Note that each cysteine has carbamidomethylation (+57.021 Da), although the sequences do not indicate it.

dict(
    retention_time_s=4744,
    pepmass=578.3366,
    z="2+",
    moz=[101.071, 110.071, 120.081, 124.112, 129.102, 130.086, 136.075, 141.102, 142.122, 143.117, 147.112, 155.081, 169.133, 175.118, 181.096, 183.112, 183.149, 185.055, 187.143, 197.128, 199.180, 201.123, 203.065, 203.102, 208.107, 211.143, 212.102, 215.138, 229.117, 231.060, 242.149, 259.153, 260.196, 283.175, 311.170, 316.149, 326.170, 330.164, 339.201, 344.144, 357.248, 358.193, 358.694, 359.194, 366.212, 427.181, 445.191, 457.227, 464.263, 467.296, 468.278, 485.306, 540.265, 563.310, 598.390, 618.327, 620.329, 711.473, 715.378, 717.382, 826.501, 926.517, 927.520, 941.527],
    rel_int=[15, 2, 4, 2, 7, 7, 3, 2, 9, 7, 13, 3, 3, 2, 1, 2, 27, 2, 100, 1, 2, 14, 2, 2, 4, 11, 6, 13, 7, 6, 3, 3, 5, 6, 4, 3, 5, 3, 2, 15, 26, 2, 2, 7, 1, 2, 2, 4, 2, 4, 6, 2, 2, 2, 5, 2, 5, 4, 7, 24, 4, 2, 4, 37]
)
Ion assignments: 101.071 = immonium Q | 129.102 = y1-H2O | 130.086 = y1-NH3 | 147.112 = y1 | 183.149 = int. PI-CO | 187.143 = a2 | 197.128 = b2-H2O | 201.123 = int. ID-CO | 203.065 = int. DD-CO | 211.143 = int. PI | 215.138 = b2 | 229.117 = int. ID | 231.060 = int. DD | 242.149 = int. LQ | 260.196 = y2 | 330.164 = b3 | 339.201 = int. LQP | 344.144 = int. IDD | 357.248 = y3 | 427.181 = b4-H2O | 445.191 = b4 | 457.227 = int. IDDL | 467.296 = y4-H2O | 468.278 = y4-NH3 | 485.306 = y4 | 540.265 = b5-H2O | 598.390 = y5 | 711.473 = y6 | 826.501 = y7 | 941.527 = y8
Candidate peptides: {"TIDDLLQPIK": "high, 99%"}
Mods: none
Monoisotopic mass: 1154.6547 Da
Precursor mass error: +3.4 ppm
Share of listed intensity explained: 73%
Bonds covered: 8 of 9
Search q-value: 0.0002
Protein: Hypoxia up-regulated protein 1 (Bm5992, A0A0H5SB56)
Species: Brugia malayi
Observed mass: 1154.659 Da

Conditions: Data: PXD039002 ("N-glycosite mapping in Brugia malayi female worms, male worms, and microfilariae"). In terms of species, the sample is from Brugia malayi. Conditions of this sample: material: microfilariae; time: microfilariae; treatment: PNGase F deglycosylation in 18O water; extract: total tryptic peptides (no enrichment). Proteins were subjected to digestion with trypsin. The peptide ions were fragmented by HCD; the mass spectrometer was Q Exactive.